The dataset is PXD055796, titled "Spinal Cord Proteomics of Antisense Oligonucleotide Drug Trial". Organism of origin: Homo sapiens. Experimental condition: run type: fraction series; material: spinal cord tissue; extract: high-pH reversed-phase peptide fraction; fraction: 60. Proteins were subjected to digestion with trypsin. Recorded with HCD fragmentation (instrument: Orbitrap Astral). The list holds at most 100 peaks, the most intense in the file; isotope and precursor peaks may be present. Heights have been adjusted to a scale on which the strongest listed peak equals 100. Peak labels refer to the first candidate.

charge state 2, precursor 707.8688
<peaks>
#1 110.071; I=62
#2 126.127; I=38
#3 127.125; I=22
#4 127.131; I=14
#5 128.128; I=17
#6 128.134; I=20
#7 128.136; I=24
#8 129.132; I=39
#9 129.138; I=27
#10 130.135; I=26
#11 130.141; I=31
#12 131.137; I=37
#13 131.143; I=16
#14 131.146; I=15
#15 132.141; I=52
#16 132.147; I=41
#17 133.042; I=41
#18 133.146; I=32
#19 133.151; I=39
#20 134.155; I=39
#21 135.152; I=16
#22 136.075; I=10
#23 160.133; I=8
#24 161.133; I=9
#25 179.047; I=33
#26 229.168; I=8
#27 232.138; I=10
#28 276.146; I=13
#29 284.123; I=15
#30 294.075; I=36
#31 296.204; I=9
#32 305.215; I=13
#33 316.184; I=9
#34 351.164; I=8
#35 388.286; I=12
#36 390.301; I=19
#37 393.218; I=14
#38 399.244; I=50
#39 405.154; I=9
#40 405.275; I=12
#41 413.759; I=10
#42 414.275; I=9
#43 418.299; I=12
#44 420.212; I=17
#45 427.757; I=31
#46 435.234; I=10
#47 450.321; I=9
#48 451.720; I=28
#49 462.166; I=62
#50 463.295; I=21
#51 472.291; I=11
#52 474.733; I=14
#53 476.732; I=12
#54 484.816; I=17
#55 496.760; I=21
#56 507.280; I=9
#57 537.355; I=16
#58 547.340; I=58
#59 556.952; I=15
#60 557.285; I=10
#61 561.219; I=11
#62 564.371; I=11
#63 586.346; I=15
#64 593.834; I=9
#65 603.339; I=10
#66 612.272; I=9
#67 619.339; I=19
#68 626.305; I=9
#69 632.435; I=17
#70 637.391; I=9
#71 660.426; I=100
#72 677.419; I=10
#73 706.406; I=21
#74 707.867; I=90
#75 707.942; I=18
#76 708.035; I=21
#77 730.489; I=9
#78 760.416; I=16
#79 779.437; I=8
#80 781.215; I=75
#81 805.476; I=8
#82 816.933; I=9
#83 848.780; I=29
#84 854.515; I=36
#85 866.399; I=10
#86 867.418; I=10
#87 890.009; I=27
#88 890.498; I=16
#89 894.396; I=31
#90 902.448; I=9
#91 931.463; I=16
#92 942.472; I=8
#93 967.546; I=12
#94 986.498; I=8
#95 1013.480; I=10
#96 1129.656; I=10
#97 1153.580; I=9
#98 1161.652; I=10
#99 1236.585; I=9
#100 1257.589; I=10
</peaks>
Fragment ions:
imm. H	110.071
reporter ion	126.127
reporter ion	127.125
reporter ion	127.131
reporter ion	128.128
reporter ion	128.134
reporter ion	128.136
reporter ion	129.132
reporter ion	129.138
reporter ion	130.135
reporter ion	130.141
reporter ion	131.137
reporter ion	131.143
reporter ion	131.146
reporter ion	132.141
reporter ion	132.147
imm. C(cam)	133.042
reporter ion	133.146
reporter ion	133.151
reporter ion	134.155
reporter ion	135.152
y1	179.047
int(PAD)	284.123
y2	294.075
tag ion	305.215
a1	390.301
b1	418.299
b5 2+	427.757
y4	462.166
b2	547.340
a3	632.435
b3	660.426
prec 2+	707.867
b5	854.515
First choice: [TMTpro]-IEIHGVPADC[Carbamidomethyl]
ID confidence: 99%
Chemical formula: C55[13C]7H100N14[15N]2O19S
Monoisotopic mass: 1413.7247 Da
Cleavages seen: 7 of 9
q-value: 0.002
Protein's organism: Homo sapiens
Measured neutral mass: 1413.723 Da